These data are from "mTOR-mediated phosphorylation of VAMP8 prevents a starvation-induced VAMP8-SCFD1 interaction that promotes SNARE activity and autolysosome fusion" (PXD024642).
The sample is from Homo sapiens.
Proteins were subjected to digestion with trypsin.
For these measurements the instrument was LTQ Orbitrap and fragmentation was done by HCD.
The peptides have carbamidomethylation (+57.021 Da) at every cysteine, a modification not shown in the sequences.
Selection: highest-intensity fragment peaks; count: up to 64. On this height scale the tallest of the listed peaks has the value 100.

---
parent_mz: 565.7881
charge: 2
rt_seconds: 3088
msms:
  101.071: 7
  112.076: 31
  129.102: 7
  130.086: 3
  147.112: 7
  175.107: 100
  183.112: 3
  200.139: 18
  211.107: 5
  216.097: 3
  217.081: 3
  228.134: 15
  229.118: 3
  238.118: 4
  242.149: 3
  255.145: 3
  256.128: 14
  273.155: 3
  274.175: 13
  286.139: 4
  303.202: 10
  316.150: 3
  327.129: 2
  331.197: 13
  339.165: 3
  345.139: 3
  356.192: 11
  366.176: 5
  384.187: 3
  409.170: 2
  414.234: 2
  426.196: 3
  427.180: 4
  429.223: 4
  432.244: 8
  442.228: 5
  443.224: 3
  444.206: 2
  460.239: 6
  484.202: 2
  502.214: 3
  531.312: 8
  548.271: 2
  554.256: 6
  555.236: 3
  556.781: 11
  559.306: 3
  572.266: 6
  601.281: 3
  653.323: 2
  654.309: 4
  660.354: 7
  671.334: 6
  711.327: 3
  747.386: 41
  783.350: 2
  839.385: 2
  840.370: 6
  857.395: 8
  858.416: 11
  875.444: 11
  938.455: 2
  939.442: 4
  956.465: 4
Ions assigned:
101.071 → imm. Q
175.107 → y1
200.139 → a2
211.107 → b2-NH3
216.097 → internal QS
217.081 → internal SE
228.134 → b2
229.118 → internal EV
242.149 → internal LQ
274.175 → y2
286.139 → internal VEG
316.150 → internal SEV
327.129 → internal QSE-H2O
331.197 → y3
339.165 → b3-NH3
345.139 → internal QSE
356.192 → b3
426.196 → b4-NH3
442.228 → y4-H2O
443.224 → b4
444.206 → internal QSEV
460.239 → y4
554.256 → b5-H2O
555.236 → b5-NH3
556.781 → prec-H2O^2
559.306 → y5
572.266 → b5
653.323 → b6-H2O
654.309 → b6-NH3
671.334 → b6
783.350 → b7-NH3
839.385 → b8-H2O
840.370 → b8-NH3
857.395 → b8
938.455 → b9-H2O
939.442 → b9-NH3
956.465 → b9
Match: NLQSEVEGVK(+27.99)
P(correct): 85%
Runners-up: none of these - 15%
Elemental formula: C47H79N13O19; Calculated monoisotopic mass: 1129.5615 Da; Matched intensity: 59%; Bonds covered: 8 of 9; Protein: Vesicle-associated membrane protein 8 (VAMP8, Q9BV40); Position in protein: 15-24; Precursor neutral mass: 1129.562 Da